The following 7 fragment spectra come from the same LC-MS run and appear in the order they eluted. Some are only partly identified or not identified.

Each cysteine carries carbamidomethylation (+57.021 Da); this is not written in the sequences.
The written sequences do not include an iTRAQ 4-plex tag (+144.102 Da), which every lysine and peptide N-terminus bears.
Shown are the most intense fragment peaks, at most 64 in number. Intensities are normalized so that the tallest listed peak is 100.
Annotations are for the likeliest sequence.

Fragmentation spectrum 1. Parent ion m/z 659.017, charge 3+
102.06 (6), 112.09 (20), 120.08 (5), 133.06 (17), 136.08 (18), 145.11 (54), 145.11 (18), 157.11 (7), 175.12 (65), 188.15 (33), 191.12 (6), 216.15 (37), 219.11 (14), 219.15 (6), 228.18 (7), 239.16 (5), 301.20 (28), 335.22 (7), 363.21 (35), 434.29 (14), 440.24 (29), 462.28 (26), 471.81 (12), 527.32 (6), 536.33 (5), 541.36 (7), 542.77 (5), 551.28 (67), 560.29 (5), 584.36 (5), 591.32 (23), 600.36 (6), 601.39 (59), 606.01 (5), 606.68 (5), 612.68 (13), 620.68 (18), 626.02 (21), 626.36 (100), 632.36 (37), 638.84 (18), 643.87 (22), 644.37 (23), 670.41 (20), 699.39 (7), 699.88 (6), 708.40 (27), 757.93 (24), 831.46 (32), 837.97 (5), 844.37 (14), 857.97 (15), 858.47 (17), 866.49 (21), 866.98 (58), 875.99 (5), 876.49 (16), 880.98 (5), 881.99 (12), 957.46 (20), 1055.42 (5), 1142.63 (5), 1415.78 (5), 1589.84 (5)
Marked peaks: 175.12 y1; 601.39 y4; 301.20 y4++; 216.15 b1; 363.21 b2; 462.28 b3; 591.32 b4; 157.11 y1-H2O; 584.36 y4-NH3; 670.41 y5-H2O; 471.81 y6-H2O++; 536.33 y7-NH3++; 600.36 y8-H2O++; 643.87 y9-H3PO4++; 1415.78 y10-H3PO4; 708.40 y10-H3PO4++; 757.93 y11-H3PO4++; 831.46 y12-H3PO4++; 638.84 b9-H3PO4++; 188.15 a1; 335.22 a2; 434.29 a3; 626.36 p-H3PO4+++; 102.06 Imm-E; 112.09 Imm-R-NH3; 120.08 Imm-F; 145.11 whole tag; 644.37 y9-H3PO4++ isotope
Best candidate: AFVES[Phospho]Q[Deamidated]QKSPGKR (30%); else AFVES[Phospho]QQ[Deamidated]KSPGKR (20%); else something unlisted (50%)

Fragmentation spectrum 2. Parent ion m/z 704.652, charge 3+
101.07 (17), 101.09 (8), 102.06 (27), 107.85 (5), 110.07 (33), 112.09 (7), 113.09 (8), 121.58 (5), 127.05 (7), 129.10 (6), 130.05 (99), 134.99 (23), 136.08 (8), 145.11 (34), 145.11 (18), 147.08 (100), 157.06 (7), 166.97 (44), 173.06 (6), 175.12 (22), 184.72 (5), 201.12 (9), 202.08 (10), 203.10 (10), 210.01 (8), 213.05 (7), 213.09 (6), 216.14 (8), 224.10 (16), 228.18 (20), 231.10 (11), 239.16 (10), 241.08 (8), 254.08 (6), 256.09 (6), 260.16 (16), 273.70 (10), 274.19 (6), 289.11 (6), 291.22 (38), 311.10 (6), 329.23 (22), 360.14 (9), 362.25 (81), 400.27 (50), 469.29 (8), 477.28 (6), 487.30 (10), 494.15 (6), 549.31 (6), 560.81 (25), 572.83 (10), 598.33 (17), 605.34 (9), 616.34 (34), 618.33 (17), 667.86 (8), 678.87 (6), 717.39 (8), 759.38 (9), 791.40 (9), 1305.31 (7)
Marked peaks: 147.08 y1; 260.16 y2; 216.14 b1; 329.23 b2; 400.27 b3; 487.30 b4; 616.34 b5; 717.39 b6; 130.05 y1-NH3; 469.29 b4-H2O; 598.33 b5-H2O; 289.11 internal-SNS; 101.07 Imm-Q; 102.06 Imm-E; 145.11 whole tag
Best candidate: ALASETNGTDSN[Deamidated]GSNSSNIQ (40%); else ALASETN[Deamidated]GTDSNGSNSSNIQ (30%); else ALASETNGTDSNGSNSSN[Deamidated]IQ (5%); else ALASETNGTDSNGSN[Deamidated]SSNIQ (5%)
Species: Mus musculus

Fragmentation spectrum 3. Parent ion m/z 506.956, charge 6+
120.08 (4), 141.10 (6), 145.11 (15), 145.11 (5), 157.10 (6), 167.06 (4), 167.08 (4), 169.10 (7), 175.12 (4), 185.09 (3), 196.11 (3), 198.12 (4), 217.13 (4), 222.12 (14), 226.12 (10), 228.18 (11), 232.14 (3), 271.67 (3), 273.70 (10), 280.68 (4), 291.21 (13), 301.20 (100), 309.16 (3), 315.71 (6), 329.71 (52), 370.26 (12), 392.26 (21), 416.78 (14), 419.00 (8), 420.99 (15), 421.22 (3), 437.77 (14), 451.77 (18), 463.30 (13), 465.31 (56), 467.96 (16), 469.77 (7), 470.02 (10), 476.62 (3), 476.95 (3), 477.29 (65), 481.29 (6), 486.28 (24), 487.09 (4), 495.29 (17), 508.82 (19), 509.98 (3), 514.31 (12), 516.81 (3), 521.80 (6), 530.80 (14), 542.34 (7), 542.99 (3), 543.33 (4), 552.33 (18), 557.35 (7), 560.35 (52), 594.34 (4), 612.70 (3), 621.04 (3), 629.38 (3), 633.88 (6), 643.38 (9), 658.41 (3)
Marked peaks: 291.21 y1; 392.26 y2; 463.30 y3; 560.35 y4; 280.68 y4++; 416.78 y5++; 465.31 y6++; 508.82 y7++; 557.35 y8++; 232.14 b1; 658.41 b4; 329.71 b4++; 451.77 b6++; 495.29 b7++; 530.80 b8++; 477.29 b10+++; 552.33 b12+++; 542.34 y4-H2O; 543.33 y4-NH3; 271.67 y4-H2O++; 486.28 b7-H2O++; 521.80 b8-H2O++; 141.10 internal-AP-CO; 157.10 internal-PS-CO; 167.08 internal-PS-H2O; 169.10 internal-AP; 185.09 internal-PS; 198.12 internal-PQ-CO; 226.12 internal-PQ; 370.26 internal-PK; 120.08 Imm-F; 145.11 whole tag
Best candidate: SGPKPFSAPKPQTS[Phospho]PSPKPATK isolated at M+1 (55%); else SGPKPFS[Phospho]APKPQTSPSPKPATK isolated at M+1 (25%); else SGPKPFSAPKPQT[Phospho]SPSPKPATK isolated at M+1 (10%); else SGPKPFSAPKPQTSPS[Phospho]PKPATK isolated at M+1 (5%)
Species: Mus musculus

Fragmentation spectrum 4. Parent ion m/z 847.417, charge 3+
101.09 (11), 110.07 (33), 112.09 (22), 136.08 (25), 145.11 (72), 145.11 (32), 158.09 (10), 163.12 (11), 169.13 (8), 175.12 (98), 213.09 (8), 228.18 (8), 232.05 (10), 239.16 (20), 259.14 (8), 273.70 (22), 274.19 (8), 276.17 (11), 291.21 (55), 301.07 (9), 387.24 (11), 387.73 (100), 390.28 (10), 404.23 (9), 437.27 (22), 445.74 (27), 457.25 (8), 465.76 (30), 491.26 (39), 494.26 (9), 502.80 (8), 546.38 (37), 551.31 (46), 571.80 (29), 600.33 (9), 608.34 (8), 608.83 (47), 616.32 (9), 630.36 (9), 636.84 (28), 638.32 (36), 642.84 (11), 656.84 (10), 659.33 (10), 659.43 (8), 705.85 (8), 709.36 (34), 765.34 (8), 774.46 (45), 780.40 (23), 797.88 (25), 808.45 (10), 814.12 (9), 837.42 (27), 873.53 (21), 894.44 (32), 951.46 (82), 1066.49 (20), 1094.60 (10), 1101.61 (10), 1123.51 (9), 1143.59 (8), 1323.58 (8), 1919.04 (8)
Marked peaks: 175.12 y1; 276.17 y2; 404.23 y3; 491.26 y4; 638.32 y5; 709.36 y6; 780.40 y7; 837.42 y8; 894.44 y9; 951.46 y10; 1066.49 y11; 1123.51 y12; 387.24 b2; 659.43 b3; 774.46 b4; 387.73 b4++; 873.53 b5; 437.27 b5++; 1101.61 b8; 551.31 b8++; 608.34 b9++; 636.84 b10++; 158.09 y1-NH3; 259.14 y2-NH3; 656.84 b11-NH3++; 112.09 Imm-R-NH3; 145.11 whole tag
Best candidate: IEKDVGGNNGGSGN[Deamidated]GGGAAFSQTR isolated at M+1 (90%)
Bond coverage: 19 of 23
Species: Mus musculus

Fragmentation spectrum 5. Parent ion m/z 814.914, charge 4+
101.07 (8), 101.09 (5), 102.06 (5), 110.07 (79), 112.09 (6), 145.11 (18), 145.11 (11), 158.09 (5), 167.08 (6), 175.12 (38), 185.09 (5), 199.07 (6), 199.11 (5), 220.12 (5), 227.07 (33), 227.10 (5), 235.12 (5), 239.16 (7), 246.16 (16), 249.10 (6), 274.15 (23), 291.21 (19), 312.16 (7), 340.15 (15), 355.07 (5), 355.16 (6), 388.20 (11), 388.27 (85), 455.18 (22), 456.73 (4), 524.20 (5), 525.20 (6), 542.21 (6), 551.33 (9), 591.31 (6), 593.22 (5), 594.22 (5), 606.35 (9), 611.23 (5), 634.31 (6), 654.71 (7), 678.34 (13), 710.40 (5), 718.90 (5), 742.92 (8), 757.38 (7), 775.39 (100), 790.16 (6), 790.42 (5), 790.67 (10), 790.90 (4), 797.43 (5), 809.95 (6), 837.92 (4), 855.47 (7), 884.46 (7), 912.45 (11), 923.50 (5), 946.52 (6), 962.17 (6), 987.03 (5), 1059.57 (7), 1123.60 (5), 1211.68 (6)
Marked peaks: 175.12 y1; 591.31 y5; 678.34 y6; 775.39 y7; 388.20 y7++; 912.45 y8; 456.73 y8++; 274.15 b1; 742.92 b10++; 855.47 b12++; 158.09 y1-NH3; 757.38 y7-H2O; 946.52 b14-H3PO4++; 1059.57 b16-H3PO4++; 1123.60 b17-H3PO4++; 246.16 a1; 167.08 internal-PS-H2O; 185.09 internal-PS; 199.11 internal-PT; 227.10 internal-PE; 235.12 internal-HP; 355.16 internal-PEQ; 101.07 Imm-Q; 102.06 Imm-E; 110.07 Imm-H; 112.09 Imm-R-NH3; 145.11 whole tag
Best candidate: EPTIKEVQRDPQLS[Phospho]PEQHPSSLSER isolated at M+1 (85%); else something unlisted (15%)
Bond coverage: 8 of 24
Species: Mus musculus

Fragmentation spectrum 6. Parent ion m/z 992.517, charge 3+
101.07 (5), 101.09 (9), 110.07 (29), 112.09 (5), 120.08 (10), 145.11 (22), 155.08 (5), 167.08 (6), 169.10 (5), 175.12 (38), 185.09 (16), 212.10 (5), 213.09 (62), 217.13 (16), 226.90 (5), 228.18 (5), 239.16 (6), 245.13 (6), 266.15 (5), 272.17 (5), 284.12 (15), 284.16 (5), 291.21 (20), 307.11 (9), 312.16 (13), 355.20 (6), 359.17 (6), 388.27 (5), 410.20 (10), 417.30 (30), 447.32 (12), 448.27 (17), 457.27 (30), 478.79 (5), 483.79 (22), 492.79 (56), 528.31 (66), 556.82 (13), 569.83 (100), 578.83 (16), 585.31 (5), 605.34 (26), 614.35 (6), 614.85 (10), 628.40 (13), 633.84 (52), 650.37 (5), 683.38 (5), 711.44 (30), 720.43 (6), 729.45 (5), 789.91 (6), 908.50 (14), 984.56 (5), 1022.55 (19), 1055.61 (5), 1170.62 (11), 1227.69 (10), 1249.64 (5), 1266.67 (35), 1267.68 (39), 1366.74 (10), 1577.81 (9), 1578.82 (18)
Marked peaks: 175.12 y1; 447.32 y2; 417.30 b1; 628.40 b3; 729.45 b4; 457.27 b6++; 984.56 b7; 492.79 b7++; 1055.61 b8; 528.31 b8++; 578.83 b9++; 1227.69 b10; 614.35 b10++; 720.43 y5-H3PO4; 908.50 y7-H3PO4; 1022.55 y8-H3PO4; 585.31 y9-H3PO4++; 1266.67 y10-H3PO4; 633.84 y10-H3PO4++; 683.38 y11-H3PO4++; 1577.81 y13-H3PO4; 711.44 b4-H2O; 448.27 b6-H2O++; 483.79 b7-H2O++; 569.83 b9-H2O++; 605.34 b10-H2O++; 167.08 internal-PS-H2O; 169.10 internal-AP; 185.09 internal-PS; 212.10 internal-PN; 213.09 internal-PD; 217.13 internal-PF-CO; 245.13 internal-PF; 284.12 internal-APD; 312.16 internal-PDV; 359.17 internal-PFN; 410.20 internal-PNTP; 112.09 Imm-R-NH3; 120.08 Imm-F; 145.11 whole tag; 614.85 b10++ isotope; 1267.68 y10-H3PO4 isotope; 1578.82 y13-H3PO4 isotope
Best candidate: KPNTPSAATAAPDVPFNSTGS[Phospho]FKR isolated at M+2 (80%); else KPNTPSAATAAPDVPFNST[Phospho]GSFKR isolated at M+2 (10%); else KPNTPSAATAAPDVPFNS[Phospho]TGSFKR isolated at M+2 (5%)
Species: Mus musculus

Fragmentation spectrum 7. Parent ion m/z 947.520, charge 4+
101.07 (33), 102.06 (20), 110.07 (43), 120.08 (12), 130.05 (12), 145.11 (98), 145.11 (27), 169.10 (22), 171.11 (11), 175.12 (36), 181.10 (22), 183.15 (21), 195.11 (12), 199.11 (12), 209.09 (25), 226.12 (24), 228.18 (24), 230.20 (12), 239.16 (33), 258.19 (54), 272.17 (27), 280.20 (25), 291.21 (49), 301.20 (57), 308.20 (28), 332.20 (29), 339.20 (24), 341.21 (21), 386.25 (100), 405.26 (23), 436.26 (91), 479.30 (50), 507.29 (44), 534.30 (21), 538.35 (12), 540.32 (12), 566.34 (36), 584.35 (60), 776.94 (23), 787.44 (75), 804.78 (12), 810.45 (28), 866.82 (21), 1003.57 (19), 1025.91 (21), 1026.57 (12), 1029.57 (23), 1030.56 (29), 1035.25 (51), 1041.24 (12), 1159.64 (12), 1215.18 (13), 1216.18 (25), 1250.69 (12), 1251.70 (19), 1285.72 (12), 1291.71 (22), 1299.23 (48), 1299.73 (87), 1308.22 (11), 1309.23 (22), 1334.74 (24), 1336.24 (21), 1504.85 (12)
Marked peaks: 291.21 y1; 405.26 y2; 534.30 y3; 787.44 y6; 258.19 b1; 386.25 b2; 584.35 b4; 1030.56 y18-H3PO4++; 1215.18 y20-H3PO4++; 1250.69 y21-H3PO4++; 1299.23 y22-H3PO4++; 1334.74 y23-H3PO4++; 566.34 b4-H2O; 230.20 a1; 308.20 internal-PPI; 339.20 internal-PIQ; 436.26 internal-PPIQ; 507.29 internal-PPIQA; 538.35 internal-PAPK; 101.07 Imm-Q; 102.06 Imm-E; 145.11 whole tag; 1299.73 y22-H3PO4++ isotope
Best candidate: LQPTPPIQAPAPKPTAAPRPLDRES[Phospho]PGVENK isolated at M+2 (75%); else LQPTPPIQAPAPKPT[Phospho]AAPRPLDRESPGVENK isolated at M+2 (15%)
Species: Mus musculus

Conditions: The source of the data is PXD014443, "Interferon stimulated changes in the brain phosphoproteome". Sample organism: Mus musculus. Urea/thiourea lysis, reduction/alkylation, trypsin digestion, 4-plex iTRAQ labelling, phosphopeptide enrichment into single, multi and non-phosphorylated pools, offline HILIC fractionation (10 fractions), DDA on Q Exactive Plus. Recorded for this sample: material: primary astrocytes; extract: singly phosphorylated peptides; fraction: 2. Proteolysis was carried out with trypsin.